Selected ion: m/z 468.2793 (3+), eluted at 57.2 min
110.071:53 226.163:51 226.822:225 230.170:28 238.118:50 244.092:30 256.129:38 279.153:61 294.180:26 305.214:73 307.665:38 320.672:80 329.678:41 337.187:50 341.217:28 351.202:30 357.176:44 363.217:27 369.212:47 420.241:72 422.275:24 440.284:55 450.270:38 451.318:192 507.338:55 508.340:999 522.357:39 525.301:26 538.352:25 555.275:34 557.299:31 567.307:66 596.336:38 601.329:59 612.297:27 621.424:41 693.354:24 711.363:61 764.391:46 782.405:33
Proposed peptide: VGPTLGADAIGK(+304.21)
Conf.: 99%
PTMs: a TMTpro tag on K12
Chemical formula: C56[13C]7H108N14[15N]2O19
Theoretical neutral mass: 1401.8152 Da
Cleavages seen: 6 of 11
Source protein: Protein translocase subunit SecD (secD, Q6MKZ2)
Protein positions: 391-402
Protein's organism: Bdellovibrio bacteriovorus
Observed mass: 1401.816 Da
Order not shown by the fragments: V1-G6
Annotation:
mz,ion
226.163,y1²⁺
238.118,int(GPT-H2O)
244.092,int(GAD)
256.129,int(GPT)
305.214,whole tag
337.187,b4-H2O
357.176,int(LGAD)
369.212,int(GPTL)
450.270,b5-H2O
451.318,y1
508.340,y2
525.301,b6
555.275,int(PTLGAD)
596.336,b7
621.424,y3
693.354,b8-H2O
711.363,b8
764.391,b9-H2O
782.405,b9

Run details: Proteins were proteolysed with trypsin. MS/MS acquired on Orbitrap Fusion Lumos.